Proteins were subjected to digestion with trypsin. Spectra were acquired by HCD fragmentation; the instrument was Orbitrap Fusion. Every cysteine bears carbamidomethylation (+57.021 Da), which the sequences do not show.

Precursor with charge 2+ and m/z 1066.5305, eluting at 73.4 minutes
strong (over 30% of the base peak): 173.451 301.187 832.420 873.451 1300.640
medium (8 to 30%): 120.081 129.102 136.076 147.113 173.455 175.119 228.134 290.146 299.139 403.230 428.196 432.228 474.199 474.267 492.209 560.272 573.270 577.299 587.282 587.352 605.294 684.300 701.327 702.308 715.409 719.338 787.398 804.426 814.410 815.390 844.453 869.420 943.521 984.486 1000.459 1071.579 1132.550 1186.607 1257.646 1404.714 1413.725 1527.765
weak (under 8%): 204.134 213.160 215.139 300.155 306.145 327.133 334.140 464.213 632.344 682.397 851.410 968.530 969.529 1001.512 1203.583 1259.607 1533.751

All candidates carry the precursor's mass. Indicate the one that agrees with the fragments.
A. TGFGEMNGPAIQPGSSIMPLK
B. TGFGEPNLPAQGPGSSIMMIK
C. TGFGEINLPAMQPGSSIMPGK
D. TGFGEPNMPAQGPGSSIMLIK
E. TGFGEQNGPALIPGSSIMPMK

C: TGFGEINLPAMQPGSSIMPGK. b and y ions with a match: 3 for A, 4 for B, 18 for C, 3 for D and 3 for E.

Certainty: near certain
Ion assignments: {"F immonium": 120.081, "y1-H2O": 129.102, "y1": 147.113, "y2": 204.134, "internal-IN": 228.134, "internal-GEI": 300.155, "y3": 301.187, "b3": 306.145, "internal-FGE": 334.140, "internal-PAMQ": 428.196, "y4": 432.228, "a5": 464.213, "b5-H2O": 474.199, "b5": 492.209, "internal-PGSSIM": 573.270, "a6": 577.299, "b6-H2O": 587.282, "b6": 605.294, "y6": 632.344, "b7-H2O": 701.327, "b7-NH3": 702.308, "b7": 719.338, "a8": 804.426, "b8-H2O": 814.410, "b8-NH3": 815.390, "b8": 832.420, "y9": 873.451, "y10-NH3": 984.486, "y10": 1001.512, "y11": 1132.550, "y12": 1203.583, "b12": 1259.607, "y13": 1300.640, "y14": 1413.725, "y15": 1527.765}
Further peaks fit a co-eluting peptide: YYGGCEFADQVEQLAIDR, 2+, precursor 1067.48. Ions: y1 175.119, y2 290.146, b2 327.133, y3 403.230, y4 474.267, y5 587.352, y6 715.409, y7 844.453, y8 943.521, y9 1071.579, y10 1186.607, y11 1257.646, y12 1404.714, y13 1533.751